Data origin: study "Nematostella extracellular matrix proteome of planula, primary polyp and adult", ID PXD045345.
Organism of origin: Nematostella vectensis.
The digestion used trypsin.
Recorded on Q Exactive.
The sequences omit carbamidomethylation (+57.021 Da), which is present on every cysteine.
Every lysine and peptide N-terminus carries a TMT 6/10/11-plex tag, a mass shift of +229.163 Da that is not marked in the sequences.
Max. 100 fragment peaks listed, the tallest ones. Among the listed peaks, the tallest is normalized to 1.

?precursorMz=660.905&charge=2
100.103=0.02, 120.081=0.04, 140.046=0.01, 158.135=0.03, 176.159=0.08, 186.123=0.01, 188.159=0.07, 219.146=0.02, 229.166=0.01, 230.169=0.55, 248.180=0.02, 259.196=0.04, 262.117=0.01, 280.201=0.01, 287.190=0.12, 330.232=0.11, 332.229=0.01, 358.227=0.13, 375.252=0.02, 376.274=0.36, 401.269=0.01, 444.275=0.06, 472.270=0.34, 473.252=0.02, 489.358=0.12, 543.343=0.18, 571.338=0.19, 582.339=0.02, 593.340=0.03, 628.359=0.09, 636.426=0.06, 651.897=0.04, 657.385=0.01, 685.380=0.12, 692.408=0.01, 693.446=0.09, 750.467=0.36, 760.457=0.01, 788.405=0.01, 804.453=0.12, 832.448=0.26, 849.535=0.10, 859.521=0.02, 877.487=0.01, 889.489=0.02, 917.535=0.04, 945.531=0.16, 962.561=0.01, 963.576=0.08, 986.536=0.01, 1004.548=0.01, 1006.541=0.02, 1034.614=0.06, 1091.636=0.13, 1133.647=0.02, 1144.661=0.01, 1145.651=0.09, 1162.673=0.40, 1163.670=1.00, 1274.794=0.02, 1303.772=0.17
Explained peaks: 376.27 [y1 +K], 489.36 [y2 +I], 636.43 [y3 +F], 693.45 [y4 +G], 750.47 [y5 +G], 849.54 [y6 +V], 963.58 [y7 +N], 1034.61 [y8 +A], 287.19 [b1 +G], 358.23 [b2 +A], 472.27 [b3 +N], 571.34 [b4 +V], 628.36 [b5 +G], 685.38 [b6 +G], 832.45 [b7 +F], 945.53 [b8 +I], 259.20 [a1], 330.23 [a2], 444.28 [a3], 543.34 [a4], 657.39 [a6], 804.45 [a7], 917.54 [a8], 651.90 [precursor-H2O²⁺], 262.12 [int. GGF], 120.08 [immonium F], 230.17 [tag ion]
Leading candidate: GANVGGFIK - almost certain, 99%
Modified residues: only the fixed ones
Elemental formula: C55[13C]8H103N13[15N]2O15
Calculated mass: 1319.7967 Da
Share of listed intensity explained: 62%
Backbone bonds with an ion: 8 of 8
Protein match: Glutamate dehydrogenase (NEMVEDRAFT_v1g227888, A7RFX2)